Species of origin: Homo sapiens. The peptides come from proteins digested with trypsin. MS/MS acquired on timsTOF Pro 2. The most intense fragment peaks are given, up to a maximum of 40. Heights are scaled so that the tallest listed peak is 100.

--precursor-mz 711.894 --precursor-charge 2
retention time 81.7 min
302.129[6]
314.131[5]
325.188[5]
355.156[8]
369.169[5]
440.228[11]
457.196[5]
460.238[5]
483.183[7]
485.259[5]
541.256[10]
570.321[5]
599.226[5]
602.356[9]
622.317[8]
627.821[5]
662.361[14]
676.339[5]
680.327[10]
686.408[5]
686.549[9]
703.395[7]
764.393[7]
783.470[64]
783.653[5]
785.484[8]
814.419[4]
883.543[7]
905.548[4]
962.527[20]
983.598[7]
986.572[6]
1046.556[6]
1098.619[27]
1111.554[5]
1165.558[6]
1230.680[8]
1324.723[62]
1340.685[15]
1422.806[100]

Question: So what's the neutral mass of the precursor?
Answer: 1421.773 Da, the result of (m/z minus 1.00728) times 2.

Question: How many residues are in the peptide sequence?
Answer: Its length is 13 residues.

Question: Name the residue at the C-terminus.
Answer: It is arginine (R).

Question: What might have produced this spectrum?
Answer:
- VPQDTVPGVELLR (confidence 99%)

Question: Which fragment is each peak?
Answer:
325.188,b3
541.256,b5
622.317,b6-H2O
662.361,y12 2+
686.408,y6
703.395,parent-NH3 2+
783.470,y7
983.598,y9
1098.619,y10
1230.680,b12-H2O

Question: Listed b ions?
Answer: b3 and b5.